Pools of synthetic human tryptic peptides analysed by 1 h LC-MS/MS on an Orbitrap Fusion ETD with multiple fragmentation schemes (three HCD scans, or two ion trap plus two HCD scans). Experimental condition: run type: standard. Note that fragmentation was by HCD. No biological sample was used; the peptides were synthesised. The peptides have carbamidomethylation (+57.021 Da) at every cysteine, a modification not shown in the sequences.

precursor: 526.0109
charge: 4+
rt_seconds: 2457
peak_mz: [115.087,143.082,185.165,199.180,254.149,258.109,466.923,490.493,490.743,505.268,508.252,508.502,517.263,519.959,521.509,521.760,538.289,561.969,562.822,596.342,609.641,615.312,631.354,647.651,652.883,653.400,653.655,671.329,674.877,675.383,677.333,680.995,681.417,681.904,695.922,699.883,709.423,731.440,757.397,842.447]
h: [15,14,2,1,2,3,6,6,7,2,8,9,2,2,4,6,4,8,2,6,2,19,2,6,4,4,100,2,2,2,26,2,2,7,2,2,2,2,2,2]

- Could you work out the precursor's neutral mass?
  Result 2100.014 Da; calc: (m/z − 1.00728) × 4.

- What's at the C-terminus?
  Arginine, symbol R.

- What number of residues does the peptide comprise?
  Peptide length = 17 residues.

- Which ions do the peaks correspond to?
  115.087 a(2) | 143.082 b(2) | 258.109 b(3) | 466.923 y(10)(3+) | 490.493 y(15)(4+) | 490.743 y(15)(4+)+i | 505.268 y(11)(3+) | 508.252 y(16)(4+) | 508.502 y(16)(4+)+i | 521.509 parent-18(4+) | 521.760 parent-17(4+) | 538.289 y(12)(3+) | 561.969 y(13)(3+) | 562.822 y(8)(2+) | 615.312 y(14)(3+) | 631.354 y(9)(2+) | 653.655 y(15)(3+) | 677.333 y(16)(3+) | 699.883 y(10)(2+) | 757.397 y(11)(2+) | 842.447 y(13)(2+)

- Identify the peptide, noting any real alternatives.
    AADCAVDHHFRFCLLLR	99%